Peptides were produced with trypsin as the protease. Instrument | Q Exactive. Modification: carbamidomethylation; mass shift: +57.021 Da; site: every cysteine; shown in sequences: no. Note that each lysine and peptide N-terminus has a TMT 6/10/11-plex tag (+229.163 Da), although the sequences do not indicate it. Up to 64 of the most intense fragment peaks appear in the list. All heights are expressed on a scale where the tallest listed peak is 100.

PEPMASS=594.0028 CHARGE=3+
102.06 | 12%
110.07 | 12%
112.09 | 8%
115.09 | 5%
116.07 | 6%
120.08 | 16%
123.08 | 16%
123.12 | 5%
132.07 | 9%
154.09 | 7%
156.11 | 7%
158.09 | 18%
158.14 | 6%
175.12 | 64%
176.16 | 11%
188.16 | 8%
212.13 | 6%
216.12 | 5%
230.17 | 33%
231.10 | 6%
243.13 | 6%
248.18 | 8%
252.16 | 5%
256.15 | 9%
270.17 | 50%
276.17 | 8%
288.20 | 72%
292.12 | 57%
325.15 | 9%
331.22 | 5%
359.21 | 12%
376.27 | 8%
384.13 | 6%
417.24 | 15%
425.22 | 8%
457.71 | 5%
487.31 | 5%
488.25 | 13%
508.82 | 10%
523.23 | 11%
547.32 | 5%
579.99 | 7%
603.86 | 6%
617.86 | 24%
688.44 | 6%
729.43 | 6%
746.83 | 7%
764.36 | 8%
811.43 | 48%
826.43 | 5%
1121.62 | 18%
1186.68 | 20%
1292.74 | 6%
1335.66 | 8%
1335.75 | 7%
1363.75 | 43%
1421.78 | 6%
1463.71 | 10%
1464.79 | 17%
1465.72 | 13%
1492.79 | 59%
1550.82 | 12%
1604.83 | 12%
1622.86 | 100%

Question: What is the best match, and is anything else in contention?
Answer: EEFEKLEELR - very high

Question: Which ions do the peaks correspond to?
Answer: 102.06 is imm. E, 112.09 is imm. R-NH3, 120.08 is imm. F, 158.09 is y1-NH3, 175.12 is y1, 230.17 is cleaved tag, 288.20 is y2, 331.22 is a1, 359.21 is b1, 417.24 is y3, 488.25 is b2, 508.82 is y6(2+), 617.86 is b6(2+), 729.43 is internal-EKLE, 764.36 is b4, 1121.62 is b5, 1292.74 is y8, 1335.75 is a7, 1363.75 is b7, 1421.78 is y9, 1464.79 is a8, 1492.79 is b8